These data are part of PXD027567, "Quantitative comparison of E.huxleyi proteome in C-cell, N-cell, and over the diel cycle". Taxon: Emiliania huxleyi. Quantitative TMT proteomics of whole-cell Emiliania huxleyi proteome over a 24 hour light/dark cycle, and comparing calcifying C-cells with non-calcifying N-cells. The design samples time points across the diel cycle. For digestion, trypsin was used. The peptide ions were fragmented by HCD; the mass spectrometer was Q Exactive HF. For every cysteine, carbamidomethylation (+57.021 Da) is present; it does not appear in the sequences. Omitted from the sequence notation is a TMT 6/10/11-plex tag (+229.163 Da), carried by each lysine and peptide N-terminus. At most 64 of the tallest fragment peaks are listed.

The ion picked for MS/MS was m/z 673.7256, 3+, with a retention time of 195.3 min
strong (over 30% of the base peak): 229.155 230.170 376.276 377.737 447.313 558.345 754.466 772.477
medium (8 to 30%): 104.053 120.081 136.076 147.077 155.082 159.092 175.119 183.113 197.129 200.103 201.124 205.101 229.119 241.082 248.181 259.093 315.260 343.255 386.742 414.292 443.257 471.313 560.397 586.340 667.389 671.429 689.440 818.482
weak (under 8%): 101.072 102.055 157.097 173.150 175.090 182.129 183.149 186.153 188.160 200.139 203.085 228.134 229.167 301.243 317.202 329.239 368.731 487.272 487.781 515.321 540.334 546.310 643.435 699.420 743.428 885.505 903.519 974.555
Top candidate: IAGSITMAQVEEIAK
Match confidence: firm, 99%
Chemical formula: C83[13C]8H157N19[15N]2O27S | Calculated monoisotopic mass: 2018.1488 Da | Precursor mass error: +3.1 ppm | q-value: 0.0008 | Protein: 50S ribosomal protein L11, chloroplastic (EHUX00137_LOCUS15802, R1FXR7) | Location: 144-158 | Protein's organism: Emiliania huxleyi | Measured neutral mass: 2018.155 Da | Order not shown by the fragments: Q9-V10
Marked peaks:
- 101.072: imm Q
- 102.055: imm E
- 104.053: imm M
- 175.090: internal-MA-CO
- 183.113: internal-SI-H2O
- 200.103: internal-AQ
- 200.139: internal-QV-CO
- 201.124: internal-SI
- 203.085: internal-MA
- 228.134: internal-QV
- 229.119: internal-VE
- 230.170: intact tag
- 241.082: internal-EE-H2O
- 259.093: internal-EE
- 315.260: a1+
- 343.255: b1+
- 376.276: y1+
- 414.292: b2+
- 447.313: y2+
- 471.313: b3+
- 540.334: b4-H2O+
- 558.345: b4+
- 560.397: y3+
- 643.435: a5+
- 671.429: b5+
- 689.440: y4+
- 754.466: b6-H2O+
- 772.477: b6+
- 818.482: y5+
- 885.505: b7-H2O+
- 903.519: b7+
- 974.555: b8+